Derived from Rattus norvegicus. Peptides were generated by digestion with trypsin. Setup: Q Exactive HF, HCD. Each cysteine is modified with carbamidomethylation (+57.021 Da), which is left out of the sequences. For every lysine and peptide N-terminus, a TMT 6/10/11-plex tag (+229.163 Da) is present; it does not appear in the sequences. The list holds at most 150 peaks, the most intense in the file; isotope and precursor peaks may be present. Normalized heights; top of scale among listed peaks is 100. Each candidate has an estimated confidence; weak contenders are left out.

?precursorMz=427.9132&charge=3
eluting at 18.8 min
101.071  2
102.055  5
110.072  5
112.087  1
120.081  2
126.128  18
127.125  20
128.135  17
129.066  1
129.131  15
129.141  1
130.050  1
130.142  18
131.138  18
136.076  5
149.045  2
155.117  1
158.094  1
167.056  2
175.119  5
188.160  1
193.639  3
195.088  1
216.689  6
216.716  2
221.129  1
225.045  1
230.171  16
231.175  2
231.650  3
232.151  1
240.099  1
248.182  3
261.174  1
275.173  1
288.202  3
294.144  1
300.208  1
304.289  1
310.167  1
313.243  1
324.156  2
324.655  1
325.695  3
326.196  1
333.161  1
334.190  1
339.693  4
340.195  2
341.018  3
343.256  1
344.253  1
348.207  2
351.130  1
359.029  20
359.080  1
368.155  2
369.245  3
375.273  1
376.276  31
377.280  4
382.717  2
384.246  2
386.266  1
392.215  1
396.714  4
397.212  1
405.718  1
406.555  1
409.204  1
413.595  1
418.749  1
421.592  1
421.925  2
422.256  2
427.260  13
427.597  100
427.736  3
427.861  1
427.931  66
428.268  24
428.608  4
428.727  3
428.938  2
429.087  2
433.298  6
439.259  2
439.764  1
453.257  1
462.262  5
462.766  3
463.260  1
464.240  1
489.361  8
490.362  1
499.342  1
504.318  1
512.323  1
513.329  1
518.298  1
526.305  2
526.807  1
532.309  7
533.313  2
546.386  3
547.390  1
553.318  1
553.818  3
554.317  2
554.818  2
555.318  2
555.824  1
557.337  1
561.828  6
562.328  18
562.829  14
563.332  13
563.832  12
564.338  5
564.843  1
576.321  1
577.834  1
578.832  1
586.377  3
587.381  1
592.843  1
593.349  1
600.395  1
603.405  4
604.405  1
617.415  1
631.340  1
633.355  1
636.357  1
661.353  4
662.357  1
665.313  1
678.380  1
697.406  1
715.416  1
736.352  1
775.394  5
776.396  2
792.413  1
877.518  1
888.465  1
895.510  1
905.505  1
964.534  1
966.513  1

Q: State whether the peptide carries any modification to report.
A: Yes. Present: oxidation on M2.

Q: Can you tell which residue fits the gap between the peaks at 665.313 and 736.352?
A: With a residue mass of 71.037, alanine (A) matches the gap of 71.039.

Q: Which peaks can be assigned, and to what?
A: 376.276 y1 +K, 433.298 y2 +G, 546.386 y3 +L, 617.415 y4 +A, 464.240 b2 +SM(ox), 665.313 b4 +NS, 736.352 b5 +A, 600.395 y4-NH3, 230.171 cleaved tag, 126.128 reporter, 127.125 reporter, 128.135 reporter, 129.131 reporter, 129.141 reporter, 130.142 reporter, 131.138 reporter, 231.175 cleaved tag 13C, 377.280 y1 13C, 547.390 y3 13C

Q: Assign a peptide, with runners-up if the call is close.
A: SM(ox)NSALGK
Estimated confidence: 95%

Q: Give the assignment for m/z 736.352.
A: m/z 736.352 = b5; the first 5 residues (SMNSA), charge 1+.

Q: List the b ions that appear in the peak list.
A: b2, b4 and b5.

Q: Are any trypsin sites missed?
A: No, none.

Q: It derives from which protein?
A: Aminoacyl tRNA synthase complex-interacting multifunctional protein 2 (Aimp2, Q32PX2), residues 258 to 265; the same sequence is also encoded elsewhere (other genes: 1).